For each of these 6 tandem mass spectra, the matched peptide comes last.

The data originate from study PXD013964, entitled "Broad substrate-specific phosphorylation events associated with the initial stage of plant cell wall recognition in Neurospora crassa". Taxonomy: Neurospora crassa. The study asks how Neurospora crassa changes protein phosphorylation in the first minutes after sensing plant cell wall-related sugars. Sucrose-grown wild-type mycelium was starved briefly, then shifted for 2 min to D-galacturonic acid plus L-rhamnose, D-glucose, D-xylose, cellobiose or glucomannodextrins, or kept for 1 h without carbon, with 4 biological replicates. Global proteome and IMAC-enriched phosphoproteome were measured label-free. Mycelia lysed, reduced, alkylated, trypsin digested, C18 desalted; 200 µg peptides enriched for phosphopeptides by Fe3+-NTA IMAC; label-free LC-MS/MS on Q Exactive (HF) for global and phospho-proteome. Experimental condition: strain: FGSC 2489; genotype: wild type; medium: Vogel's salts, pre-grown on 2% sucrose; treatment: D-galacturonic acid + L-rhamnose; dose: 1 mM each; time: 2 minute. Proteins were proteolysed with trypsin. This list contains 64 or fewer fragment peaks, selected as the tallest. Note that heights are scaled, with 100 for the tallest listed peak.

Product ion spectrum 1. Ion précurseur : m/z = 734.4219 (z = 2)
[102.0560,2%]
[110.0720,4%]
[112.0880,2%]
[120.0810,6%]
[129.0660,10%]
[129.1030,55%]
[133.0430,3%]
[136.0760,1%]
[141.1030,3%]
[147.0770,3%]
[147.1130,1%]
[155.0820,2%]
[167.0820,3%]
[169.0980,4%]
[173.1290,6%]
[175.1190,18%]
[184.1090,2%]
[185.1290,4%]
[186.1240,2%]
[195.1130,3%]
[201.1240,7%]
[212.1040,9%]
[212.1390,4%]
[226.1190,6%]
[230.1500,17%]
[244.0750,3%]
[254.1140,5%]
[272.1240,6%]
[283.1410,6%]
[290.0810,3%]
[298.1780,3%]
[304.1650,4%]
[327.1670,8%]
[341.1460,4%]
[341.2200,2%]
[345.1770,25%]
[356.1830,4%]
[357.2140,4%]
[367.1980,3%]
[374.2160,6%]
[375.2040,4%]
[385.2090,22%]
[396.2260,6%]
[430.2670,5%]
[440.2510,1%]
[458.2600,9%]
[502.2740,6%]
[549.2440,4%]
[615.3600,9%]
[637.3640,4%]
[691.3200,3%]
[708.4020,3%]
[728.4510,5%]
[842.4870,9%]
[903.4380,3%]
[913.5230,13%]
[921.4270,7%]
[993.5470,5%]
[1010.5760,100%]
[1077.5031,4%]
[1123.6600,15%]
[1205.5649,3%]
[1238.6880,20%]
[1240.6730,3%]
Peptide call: TKDLPANLLQAQR (0.99)
Modified residues: none | Intensity explained: 57% | Taxon: Neurospora crassa | Neutral mass: 1466.829 Da
Peak labels: immonium R-NH3 at 112.0880 | int PA-CO at 141.1030 | int PA at 169.0980 | y(1) at 175.1190 | b(2)-H2O at 212.1390 | b(2) at 230.1500 | int PAN at 283.1410 | b(3)-H2O at 327.1670 | int NLL at 341.2200 | b(3) at 345.1770 | int KDL at 357.2140 | y(3) at 374.2160 | int LPAN at 396.2260 | a(4) at 430.2670 | b(4)-H2O at 440.2510 | b(4) at 458.2600 | y(4) at 502.2740 | y(5) at 615.3600 | int PANLLQ at 637.3640 | y(7) at 842.4870 | y(8) at 913.5230 | y(9)-NH3 at 993.5470 | y(9) at 1010.5760 | y(10) at 1123.6600 | y(11) at 1238.6880

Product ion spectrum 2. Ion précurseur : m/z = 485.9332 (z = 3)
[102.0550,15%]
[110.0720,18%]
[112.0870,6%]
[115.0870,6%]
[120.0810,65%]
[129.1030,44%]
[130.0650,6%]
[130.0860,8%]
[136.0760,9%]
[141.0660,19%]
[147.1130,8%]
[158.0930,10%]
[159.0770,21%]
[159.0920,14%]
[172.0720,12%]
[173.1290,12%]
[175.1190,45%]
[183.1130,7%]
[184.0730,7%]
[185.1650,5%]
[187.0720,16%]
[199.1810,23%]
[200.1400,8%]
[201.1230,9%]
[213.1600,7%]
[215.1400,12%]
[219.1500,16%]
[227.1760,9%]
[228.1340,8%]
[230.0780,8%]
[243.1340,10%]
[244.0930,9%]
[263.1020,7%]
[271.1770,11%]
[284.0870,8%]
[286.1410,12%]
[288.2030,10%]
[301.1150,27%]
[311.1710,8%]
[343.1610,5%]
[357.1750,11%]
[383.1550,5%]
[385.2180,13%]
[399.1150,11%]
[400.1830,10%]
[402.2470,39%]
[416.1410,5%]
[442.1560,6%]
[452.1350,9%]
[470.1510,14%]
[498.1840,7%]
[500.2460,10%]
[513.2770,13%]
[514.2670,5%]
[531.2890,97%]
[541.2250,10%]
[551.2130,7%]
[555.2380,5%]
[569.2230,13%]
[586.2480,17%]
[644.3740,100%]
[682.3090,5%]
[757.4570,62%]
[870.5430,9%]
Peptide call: ADNGEVILLENLR (0.99)
Modified residues: none | Intensity explained: 68% | Taxon: Neurospora crassa | Neutral mass: 1454.778 Da
Peak labels: immonium E at 102.0550 | immonium R-NH3 at 112.0870 | y(1)-NH3 at 158.0930 | a(2) at 159.0770 | int NG at 172.0720 | y(1) at 175.1190 | int VI-CO at 185.1650 | b(2) at 187.0720 | int IL-CO at 199.1810 | int NL-CO at 200.1400 | int VI at 213.1600 | int LE-CO at 215.1400 | int IL at 227.1760 | int NL at 228.1340 | int DN at 230.0780 | int LE at 243.1340 | int EN at 244.0930 | y(2)-NH3 at 271.1770 | b(3)-NH3 at 284.0870 | int GEV at 286.1410 | y(2) at 288.2030 | b(3) at 301.1150 | int LEN at 357.1750 | y(3)-NH3 at 385.2180 | int NGEV at 400.1830 | y(3) at 402.2470 | int DNGE at 416.1410 | b(5)-NH3 at 470.1510 | y(4)-H2O at 513.2770 | y(4)-NH3 at 514.2670 | y(4) at 531.2890 | b(6)-NH3 at 569.2230 | b(6) at 586.2480 | y(5) at 644.3740 | b(7)-NH3 at 682.3090 | y(6) at 757.4570 | y(7) at 870.5430

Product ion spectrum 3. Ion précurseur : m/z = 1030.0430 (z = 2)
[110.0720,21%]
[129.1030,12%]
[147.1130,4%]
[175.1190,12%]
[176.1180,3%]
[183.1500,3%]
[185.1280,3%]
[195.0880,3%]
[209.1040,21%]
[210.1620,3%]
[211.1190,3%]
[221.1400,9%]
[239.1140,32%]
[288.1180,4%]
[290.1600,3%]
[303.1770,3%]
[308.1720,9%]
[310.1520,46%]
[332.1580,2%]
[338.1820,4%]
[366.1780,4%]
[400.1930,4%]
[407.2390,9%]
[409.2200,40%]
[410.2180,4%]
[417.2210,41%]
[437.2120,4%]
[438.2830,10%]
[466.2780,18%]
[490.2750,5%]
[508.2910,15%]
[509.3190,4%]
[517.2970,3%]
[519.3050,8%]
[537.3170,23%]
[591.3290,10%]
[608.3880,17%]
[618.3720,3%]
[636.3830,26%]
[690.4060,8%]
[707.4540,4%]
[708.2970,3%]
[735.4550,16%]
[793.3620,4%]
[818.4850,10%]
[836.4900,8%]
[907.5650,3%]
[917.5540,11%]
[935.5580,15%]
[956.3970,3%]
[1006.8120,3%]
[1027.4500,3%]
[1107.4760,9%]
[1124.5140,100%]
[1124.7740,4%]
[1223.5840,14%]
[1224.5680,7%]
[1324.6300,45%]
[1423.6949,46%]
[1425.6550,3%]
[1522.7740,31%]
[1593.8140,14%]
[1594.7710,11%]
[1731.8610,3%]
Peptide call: KVTHAVVTVPAYFNDNQR (0.99)
Modified residues: none | Intensity explained: 84% | Taxon: Neurospora crassa | Neutral mass: 2058.071 Da
Peak labels: immonium H at 110.0720 | y(1) at 175.1190 | int HA at 209.1040 | b(2)-H2O at 210.1620 | int TH-CO at 211.1190 | int TH at 239.1140 | y(2) at 303.1770 | int HAV at 308.1720 | int THA at 310.1520 | int PAY at 332.1580 | int VTH at 338.1820 | y(3)-NH3 at 400.1930 | int HAVV at 407.2390 | int VTHA at 409.2200 | y(3) at 417.2210 | a(4) at 438.2830 | b(4) at 466.2780 | a(5) at 509.3190 | b(5)-H2O at 519.3050 | b(5) at 537.3170 | a(6) at 608.3880 | b(6)-H2O at 618.3720 | b(6) at 636.3830 | a(7) at 707.4540 | int PAYFND at 708.2970 | b(7) at 735.4550 | y(6) at 793.3620 | b(8)-H2O at 818.4850 | b(8) at 836.4900 | b(9)-H2O at 917.5540 | b(9) at 935.5580 | y(8) at 1027.4500 | y(9)-NH3 at 1107.4760 | y(9) at 1124.5140 | y(10) at 1223.5840 | y(11) at 1324.6300 | y(12) at 1423.6949 | y(13) at 1522.7740 | y(14) at 1593.8140

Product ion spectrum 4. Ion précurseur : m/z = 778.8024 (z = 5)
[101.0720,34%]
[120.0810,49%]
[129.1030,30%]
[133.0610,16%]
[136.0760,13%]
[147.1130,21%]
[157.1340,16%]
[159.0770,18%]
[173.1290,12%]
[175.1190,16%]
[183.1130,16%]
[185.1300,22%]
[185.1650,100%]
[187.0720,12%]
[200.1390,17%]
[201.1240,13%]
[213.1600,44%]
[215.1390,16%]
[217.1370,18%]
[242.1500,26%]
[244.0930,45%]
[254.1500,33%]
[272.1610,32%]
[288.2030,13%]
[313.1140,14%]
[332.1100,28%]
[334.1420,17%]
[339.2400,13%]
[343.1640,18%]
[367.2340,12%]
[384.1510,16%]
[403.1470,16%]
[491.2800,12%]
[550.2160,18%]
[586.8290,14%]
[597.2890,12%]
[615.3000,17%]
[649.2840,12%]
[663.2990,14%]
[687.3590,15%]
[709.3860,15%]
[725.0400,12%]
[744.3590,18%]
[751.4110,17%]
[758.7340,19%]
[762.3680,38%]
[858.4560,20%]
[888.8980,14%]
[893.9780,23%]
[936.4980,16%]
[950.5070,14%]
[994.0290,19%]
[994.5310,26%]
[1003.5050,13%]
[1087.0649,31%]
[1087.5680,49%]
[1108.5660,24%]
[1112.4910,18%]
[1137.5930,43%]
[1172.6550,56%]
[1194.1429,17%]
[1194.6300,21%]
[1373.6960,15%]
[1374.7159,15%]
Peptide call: IVTDDAFLQVDQSALTGESLAVDKHKGDQVFASSAVK (0.99)
Modified residues: none | Intensity explained: 76% | Taxon: Neurospora crassa | Neutral mass: 3888.976 Da
Peak labels: immonium Q at 101.0720 | immonium F at 120.0810 | y(1)-H2O at 129.1030 | y(1) at 147.1130 | int AL-CO at 157.1340 | int SA at 159.0770 | int VT-CO at 173.1290 | int VT-H2O at 183.1130 | int AL at 185.1300 | a(2) at 185.1650 | int DA at 187.0720 | int VT at 201.1240 | b(2) at 213.1600 | int LT at 215.1390 | int LQ at 242.1500 | int DQ at 244.0930 | int SAL-H2O at 254.1500 | int SAL at 272.1610 | int TDD at 332.1100 | int DAF at 334.1420 | int TDDA at 403.1470 | y(5) at 491.2800 | b(6)-H2O at 597.2890 | b(6) at 615.3000 | y(13)++ at 687.3590 | y(7) at 709.3860 | y(21)+++ at 725.0400 | b(7)-H2O at 744.3590 | y(14)++ at 751.4110 | y(22)+++ at 758.7340 | b(7) at 762.3680 | y(16)++ at 858.4560 | y(17)++ at 893.9780 | y(9) at 936.4980 | y(18)++ at 950.5070 | y(19)++ at 994.0290 | y(19)++ isotope at 994.5310 | b(9) at 1003.5050 | y(21)++ at 1087.0649 | y(21)++ isotope at 1087.5680 | y(11) at 1108.5660 | y(22)++ at 1137.5930 | y(23)++ at 1194.1429 | y(13) at 1373.6960

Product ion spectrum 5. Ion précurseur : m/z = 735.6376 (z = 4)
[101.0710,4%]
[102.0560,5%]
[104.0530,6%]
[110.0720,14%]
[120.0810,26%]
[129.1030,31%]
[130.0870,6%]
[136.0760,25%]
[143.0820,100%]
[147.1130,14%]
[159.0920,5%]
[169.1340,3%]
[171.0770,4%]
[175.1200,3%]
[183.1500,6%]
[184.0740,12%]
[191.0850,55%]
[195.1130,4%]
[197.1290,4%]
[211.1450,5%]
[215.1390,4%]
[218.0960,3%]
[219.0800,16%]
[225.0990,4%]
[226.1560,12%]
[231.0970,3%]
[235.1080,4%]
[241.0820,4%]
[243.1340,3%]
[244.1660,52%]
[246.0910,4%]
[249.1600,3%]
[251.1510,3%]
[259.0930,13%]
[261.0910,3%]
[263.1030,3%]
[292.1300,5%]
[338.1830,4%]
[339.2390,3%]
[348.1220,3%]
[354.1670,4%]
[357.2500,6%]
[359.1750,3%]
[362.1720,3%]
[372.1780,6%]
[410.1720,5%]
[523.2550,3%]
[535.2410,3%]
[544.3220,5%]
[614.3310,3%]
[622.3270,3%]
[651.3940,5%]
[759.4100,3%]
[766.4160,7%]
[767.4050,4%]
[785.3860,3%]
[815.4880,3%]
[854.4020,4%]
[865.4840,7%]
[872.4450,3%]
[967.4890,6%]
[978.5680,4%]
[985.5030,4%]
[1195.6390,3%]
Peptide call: SMEEIYLHSLPIKEYQIVDFFLPK (0.90)
Modified residues: none | Intensity explained: 68% | Taxon: Neurospora crassa | Neutral mass: 2938.521 Da
Peak labels: immonium Q at 101.0710 | immonium E at 102.0560 | immonium M at 104.0530 | immonium H at 110.0720 | immonium F at 120.0810 | y(1)-H2O at 129.1030 | y(1)-NH3 at 130.0870 | immonium Y at 136.0760 | y(1) at 147.1130 | int LP-CO at 183.1500 | a(2) at 191.0850 | int LP at 211.1450 | int EI-CO at 215.1390 | b(2) at 219.0800 | int HS at 225.0990 | y(2)-H2O at 226.1560 | int EE-CO at 231.0970 | int DF-CO at 235.1080 | int EE-H2O at 241.0820 | int EI at 243.1340 | y(2) at 244.1660 | int LH at 251.1510 | int EE at 259.0930 | int ME at 261.0910 | int DF at 263.1030 | int YQ at 292.1300 | int LHS at 338.1830 | y(3)-H2O at 339.2390 | b(3) at 348.1220 | int EEI-H2O at 354.1670 | y(3) at 357.2500 | int VDF at 362.1720 | int EEI at 372.1780 | int DFF at 410.1720 | int DFFL at 523.2550 | int EEIY at 535.2410 | y(5) at 651.3940 | int PIKEYQ at 759.4100 | y(6) at 766.4160 | y(7) at 865.4840 | y(8) at 978.5680

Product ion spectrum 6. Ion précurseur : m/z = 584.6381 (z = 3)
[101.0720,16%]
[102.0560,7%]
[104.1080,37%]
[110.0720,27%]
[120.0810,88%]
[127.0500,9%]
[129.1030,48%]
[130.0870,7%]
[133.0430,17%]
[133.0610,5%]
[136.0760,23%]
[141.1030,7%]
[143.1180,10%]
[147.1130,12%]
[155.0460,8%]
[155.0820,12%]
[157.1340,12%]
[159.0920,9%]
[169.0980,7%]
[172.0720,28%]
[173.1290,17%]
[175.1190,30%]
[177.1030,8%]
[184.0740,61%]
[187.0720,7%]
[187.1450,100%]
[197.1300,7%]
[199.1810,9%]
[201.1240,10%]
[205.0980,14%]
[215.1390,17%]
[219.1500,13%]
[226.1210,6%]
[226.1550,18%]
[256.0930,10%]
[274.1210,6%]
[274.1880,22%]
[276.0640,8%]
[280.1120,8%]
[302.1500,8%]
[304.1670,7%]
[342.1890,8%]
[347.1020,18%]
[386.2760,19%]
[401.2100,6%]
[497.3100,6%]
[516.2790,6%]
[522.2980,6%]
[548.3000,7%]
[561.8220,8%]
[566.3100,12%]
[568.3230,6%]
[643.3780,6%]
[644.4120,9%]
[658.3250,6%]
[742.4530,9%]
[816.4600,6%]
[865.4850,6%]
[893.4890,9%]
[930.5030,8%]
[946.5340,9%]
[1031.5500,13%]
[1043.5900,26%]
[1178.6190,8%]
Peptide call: GNVGFVFTNGDLKEVR (0.99)
Modified residues: none | Intensity explained: 24% | Taxon: Neurospora crassa | Neutral mass: 1750.892 Da
Peak labels: immonium E at 102.0560 | immonium F at 120.0810 | b(2)-NH3 at 155.0460 | b(2) at 172.0720 | y(1) at 175.1190 | y(2) at 274.1880 | int VGF at 304.1670 | y(9)++ at 516.2790 | y(5) at 644.4120 | y(7) at 816.4600 | y(8) at 930.5030 | y(9) at 1031.5500 | y(10) at 1178.6190